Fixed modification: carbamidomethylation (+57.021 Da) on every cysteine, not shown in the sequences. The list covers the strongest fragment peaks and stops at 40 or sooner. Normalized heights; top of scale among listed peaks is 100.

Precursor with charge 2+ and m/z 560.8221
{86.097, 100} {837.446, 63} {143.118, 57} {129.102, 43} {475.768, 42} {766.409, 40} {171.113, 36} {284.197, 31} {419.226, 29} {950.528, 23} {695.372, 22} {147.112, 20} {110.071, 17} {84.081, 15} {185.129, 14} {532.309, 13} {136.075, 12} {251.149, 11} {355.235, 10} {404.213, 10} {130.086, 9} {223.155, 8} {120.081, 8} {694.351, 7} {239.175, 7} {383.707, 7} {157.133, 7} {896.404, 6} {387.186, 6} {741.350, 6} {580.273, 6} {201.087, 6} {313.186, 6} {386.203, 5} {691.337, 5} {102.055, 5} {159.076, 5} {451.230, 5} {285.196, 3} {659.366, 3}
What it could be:
#1 GIIAAYKQEK | 99%
Modifications: none | Intensity explained: 85% | Backbone bonds with an ion: 7 of 9 | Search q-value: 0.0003 | Order not shown by the fragments: G1-I2, Q8-E9
Annotated peaks: y1 +K (147.112), y3 +QE (404.213), y4 +K (532.309), y5 +Y (695.372), y6 +A (766.409), y6++ (383.707), y7 +A (837.446), y7++ (419.226), y8 +I (950.528), y8++ (475.768), b2 +GI (171.113), b3 +I (284.197), b4 +A (355.235), y1-H2O (129.102), y1-NH3 (130.086), y3-H2O (386.203), y3-NH3 (387.186), a2 (143.118), int. IA-CO (157.133), int. IA (185.129), K-NH3 immonium (84.081), L/I immonium (86.097), E immonium (102.055), Y immonium (136.075)

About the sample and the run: Protease: trypsin.